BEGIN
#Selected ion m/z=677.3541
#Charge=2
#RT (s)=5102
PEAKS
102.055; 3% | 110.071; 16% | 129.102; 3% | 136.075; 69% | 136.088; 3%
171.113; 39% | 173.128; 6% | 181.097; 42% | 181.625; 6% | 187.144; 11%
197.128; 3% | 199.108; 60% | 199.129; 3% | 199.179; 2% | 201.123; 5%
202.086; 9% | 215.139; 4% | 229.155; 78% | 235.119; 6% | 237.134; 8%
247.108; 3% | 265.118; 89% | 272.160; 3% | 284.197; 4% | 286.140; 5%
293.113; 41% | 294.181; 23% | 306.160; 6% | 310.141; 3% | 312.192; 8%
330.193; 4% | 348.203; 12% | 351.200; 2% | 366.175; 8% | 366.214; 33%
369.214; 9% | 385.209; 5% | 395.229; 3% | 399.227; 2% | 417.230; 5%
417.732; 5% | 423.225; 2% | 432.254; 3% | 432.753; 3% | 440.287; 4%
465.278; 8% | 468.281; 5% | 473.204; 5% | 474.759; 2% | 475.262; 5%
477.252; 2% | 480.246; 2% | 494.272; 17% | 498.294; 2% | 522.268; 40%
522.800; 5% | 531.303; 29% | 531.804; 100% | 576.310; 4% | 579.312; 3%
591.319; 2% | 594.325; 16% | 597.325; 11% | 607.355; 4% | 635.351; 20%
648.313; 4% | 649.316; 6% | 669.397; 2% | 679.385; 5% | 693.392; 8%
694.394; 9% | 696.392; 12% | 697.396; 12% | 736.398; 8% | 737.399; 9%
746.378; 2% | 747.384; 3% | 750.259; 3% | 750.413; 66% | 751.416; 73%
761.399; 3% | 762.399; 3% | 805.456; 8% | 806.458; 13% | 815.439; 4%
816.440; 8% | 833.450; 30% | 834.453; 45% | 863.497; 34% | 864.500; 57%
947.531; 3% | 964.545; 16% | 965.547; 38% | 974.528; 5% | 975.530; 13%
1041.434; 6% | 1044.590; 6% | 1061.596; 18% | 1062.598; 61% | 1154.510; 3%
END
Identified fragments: [(229.155, "y2+ +PL"), (366.214, "y3+ +H"), (465.278, "y4+ +V"), (594.325, "y5+ +E"), (693.392, "y6+ +V"), (750.413, "y7+ +G"), (863.497, "y8+ +I"), (432.254, "y8++"), (964.545, "y9+ +T"), (1061.596, "y10+ +P"), (531.303, "y10++"), (293.113, "b2+ +YE"), (348.203, "y3-H2O+"), (576.310, "y5-H2O+"), (473.204, "b4-H2O+"), (265.118, "a2+"), (272.160, "int. TIG"), (286.140, "int. GVE"), (294.181, "int. PTI-H2O"), (312.192, "int. PTI"), (366.175, "int. EVH"), (369.214, "int. PTIG"), (385.209, "int. GVEV"), (399.227, "int. IGVE"), (468.281, "int. PTIGV"), (597.325, "int. PTIGVE"), (102.055, "imm E"), (110.071, "imm H"), (136.075, "imm Y"), (432.753, "y8++ isotope")]
Candidate sequences:
1) YEPTIGVEVHPL - 99%
Modified residues: none
Molecular formula: C63H96N14O19
Calculated mass: 1352.6976 Da
Precursor error: -2.9 ppm
Intensity explained: 41%
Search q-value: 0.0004
Residues whose order the peaks leave open: Y1-E2, P11-L12

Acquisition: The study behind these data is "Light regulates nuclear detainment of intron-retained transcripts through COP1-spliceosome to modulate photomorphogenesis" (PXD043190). The sample is from Arabidopsis thaliana. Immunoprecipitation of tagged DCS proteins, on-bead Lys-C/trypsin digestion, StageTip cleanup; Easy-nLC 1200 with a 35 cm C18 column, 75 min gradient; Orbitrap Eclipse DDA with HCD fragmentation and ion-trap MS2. Sample details: genotype: DCS2 overexpression (YFP tag); treatment: immunoprecipitation bait DCS2 (YFP tag). The sample was digested using trypsin. The data were collected using HCD fragmentation.